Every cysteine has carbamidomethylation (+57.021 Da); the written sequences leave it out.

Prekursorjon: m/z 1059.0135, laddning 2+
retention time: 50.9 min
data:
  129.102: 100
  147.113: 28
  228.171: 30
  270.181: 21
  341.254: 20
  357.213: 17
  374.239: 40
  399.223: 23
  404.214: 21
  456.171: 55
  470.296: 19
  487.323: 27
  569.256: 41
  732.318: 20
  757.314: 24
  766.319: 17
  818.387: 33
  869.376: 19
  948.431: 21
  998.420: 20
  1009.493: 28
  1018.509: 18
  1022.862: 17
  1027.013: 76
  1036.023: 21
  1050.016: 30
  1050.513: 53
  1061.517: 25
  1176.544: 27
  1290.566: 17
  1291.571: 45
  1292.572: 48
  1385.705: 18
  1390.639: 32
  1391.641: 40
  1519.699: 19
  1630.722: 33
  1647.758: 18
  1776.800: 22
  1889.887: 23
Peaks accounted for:
147.113 y1 +K
404.214 y3 +QE
818.387 y7
1290.566 y11
129.102 y1-H2O
1050.016 p-H2O 2+
1050.513 p-NH3 2+
Best candidate: TKLEQQVDDLEGS(fo)LEQEK
Probability: 35%

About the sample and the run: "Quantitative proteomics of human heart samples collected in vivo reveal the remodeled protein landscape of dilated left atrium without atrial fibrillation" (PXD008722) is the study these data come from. Species: Homo sapiens. Sample conditions: material: right atrium biopsy; clinical group: mitral valve regurgitation; fraction: 3. The enzyme used for digestion was trypsin. Acquired on Q Exactive with HCD.